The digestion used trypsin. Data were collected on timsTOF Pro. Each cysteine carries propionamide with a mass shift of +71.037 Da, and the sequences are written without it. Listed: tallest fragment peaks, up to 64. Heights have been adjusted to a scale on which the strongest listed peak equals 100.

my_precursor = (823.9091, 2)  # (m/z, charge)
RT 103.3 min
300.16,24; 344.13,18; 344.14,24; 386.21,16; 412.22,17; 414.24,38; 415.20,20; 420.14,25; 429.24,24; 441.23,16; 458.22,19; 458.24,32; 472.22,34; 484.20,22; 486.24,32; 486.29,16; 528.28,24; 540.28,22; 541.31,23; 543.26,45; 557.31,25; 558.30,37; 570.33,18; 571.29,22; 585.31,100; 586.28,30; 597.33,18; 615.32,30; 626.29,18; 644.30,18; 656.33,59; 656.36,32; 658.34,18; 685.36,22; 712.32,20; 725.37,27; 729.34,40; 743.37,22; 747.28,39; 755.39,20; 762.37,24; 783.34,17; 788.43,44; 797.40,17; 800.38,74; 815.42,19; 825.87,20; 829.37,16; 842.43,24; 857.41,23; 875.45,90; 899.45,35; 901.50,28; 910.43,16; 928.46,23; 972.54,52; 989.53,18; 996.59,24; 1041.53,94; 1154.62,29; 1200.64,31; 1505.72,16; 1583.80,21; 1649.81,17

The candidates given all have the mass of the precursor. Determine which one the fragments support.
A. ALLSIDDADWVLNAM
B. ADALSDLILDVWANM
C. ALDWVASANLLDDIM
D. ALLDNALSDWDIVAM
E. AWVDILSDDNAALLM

C
Matched fragment ions of the b and y series: 0 for A, 1 for B, 8 for C, 0 for D and 2 for E.

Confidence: secure
Assigned peaks:
- 300.16: b3
- 344.14: internal-LDD
- 386.21: internal-SANL
- 458.24: a4
- 472.22: internal-DWVA
- 486.24: b4
- 585.31: b5
- 656.33: b6
- 725.37: b7-H2O
- 743.37: b7
- 910.43: b9-H2O
- 928.46: b9
- 1041.53: b10
- 1154.62: b11